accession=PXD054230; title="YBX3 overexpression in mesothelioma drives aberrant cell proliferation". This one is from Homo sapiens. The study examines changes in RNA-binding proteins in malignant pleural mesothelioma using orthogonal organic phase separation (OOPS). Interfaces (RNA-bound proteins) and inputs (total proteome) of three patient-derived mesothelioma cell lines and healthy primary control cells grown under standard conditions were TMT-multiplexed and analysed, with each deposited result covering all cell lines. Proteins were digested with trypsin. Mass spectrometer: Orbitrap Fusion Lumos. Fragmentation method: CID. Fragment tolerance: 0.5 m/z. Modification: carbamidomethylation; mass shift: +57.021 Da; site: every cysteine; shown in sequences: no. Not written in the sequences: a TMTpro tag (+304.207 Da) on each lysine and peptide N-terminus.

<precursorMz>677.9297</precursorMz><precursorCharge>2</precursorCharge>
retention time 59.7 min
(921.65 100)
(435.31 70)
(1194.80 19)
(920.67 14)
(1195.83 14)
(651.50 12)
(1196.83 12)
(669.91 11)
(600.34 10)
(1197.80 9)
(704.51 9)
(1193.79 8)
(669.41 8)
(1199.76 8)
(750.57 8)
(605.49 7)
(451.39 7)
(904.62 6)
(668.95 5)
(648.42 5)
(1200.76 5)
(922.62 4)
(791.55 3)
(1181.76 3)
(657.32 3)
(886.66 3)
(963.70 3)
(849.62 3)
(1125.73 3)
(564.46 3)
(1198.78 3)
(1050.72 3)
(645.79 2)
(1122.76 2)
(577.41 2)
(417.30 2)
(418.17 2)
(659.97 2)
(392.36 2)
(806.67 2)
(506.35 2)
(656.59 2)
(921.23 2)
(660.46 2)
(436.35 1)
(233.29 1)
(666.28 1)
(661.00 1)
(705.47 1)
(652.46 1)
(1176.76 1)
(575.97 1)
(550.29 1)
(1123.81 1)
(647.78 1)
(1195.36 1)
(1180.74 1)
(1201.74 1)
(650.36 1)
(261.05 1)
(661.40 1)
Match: SNVVSLK
Probability: 90%
Could also be: nothing close
Molecular formula: C48[13C]14H109N11[15N]4O17
Calculated monoisotopic mass: 1353.8477 Da
Error: -2.1 ppm
Backbone bonds with an ion: 6 of 6
Protein match: Nucleolar complex protein 3 homolog (NOC3L, Q8WTT2)
Protein positions: 327-333
Taxon: Homo sapiens
Neutral mass: 1353.845 Da
Residues whose order the peaks leave open: none
Peak annotations: 451.39 = y1 | 564.46 = y2 | 577.41 = a3 | 605.49 = b3 | 651.50 = y3 | 652.46 = y3 iso1 | 668.95 = precursor-H2O(2+) | 669.91 = precursor-NH3(2+) | 704.51 = b4 | 705.47 = b4 iso1 | 750.57 = y4 | 791.55 = b5 | 849.62 = y5 | 886.66 = b6-H2O | 904.62 = b6 | 963.70 = y6